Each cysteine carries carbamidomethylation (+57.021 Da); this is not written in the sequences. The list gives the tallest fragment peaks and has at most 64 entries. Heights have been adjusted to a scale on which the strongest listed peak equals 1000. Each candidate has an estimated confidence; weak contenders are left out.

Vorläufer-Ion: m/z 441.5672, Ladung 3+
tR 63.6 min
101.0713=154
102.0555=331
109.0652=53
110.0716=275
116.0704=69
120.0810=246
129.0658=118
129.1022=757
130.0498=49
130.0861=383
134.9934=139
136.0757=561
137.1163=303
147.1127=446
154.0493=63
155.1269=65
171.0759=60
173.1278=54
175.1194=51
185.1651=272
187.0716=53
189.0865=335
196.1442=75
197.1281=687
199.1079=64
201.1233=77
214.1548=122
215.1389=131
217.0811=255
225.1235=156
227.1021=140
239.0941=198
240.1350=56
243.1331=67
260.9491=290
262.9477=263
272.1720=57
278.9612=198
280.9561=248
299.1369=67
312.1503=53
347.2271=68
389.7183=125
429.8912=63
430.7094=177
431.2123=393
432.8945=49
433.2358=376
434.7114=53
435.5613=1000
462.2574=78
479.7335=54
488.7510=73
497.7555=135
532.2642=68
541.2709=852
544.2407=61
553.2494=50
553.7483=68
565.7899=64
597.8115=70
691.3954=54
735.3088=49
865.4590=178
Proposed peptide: QLSESSTKDSLK, firm
Formula: C54H95N15O23
Precursor mass error: +5.5 ppm
Source protein: Rab11 family-interacting protein 1 (RAB11FIP1, Q6WKZ4)
Position in protein: 380-391
Observed mass: 1321.680 Da
Order taken from the database: T7-K8, S10-L11
Fragment annotation: 435.5613 (precursor-H2O^3); 541.2709 (y10^2); 129.1022 (y1-H2O); 147.1127 (y1); 431.2123 (b8^2); 130.0861 (y1-NH3); 433.2358 (y8^2); 102.0555 (imm(E)); 865.4590 (y8); 225.1235 (b2-NH3); 101.0713 (a1); 497.7555 (y9^2); 389.7183 (y7^2); 214.1548 (a2); 462.2574 (y4); 488.7510 (y9-H2O^2); 597.8115 (y11^2); 532.2642 (y10-H2O^2); 347.2271 (y3); 479.7335 (b9-H2O^2); 691.3954 (y6); 312.1503 (b3-NH3)

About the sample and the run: The biological source of the sample is Homo sapiens. The sample: material: breast tumour tissue (FFPE) spiked with super-SILAC mix. Digestion: trypsin. Fragmentation used: HCD.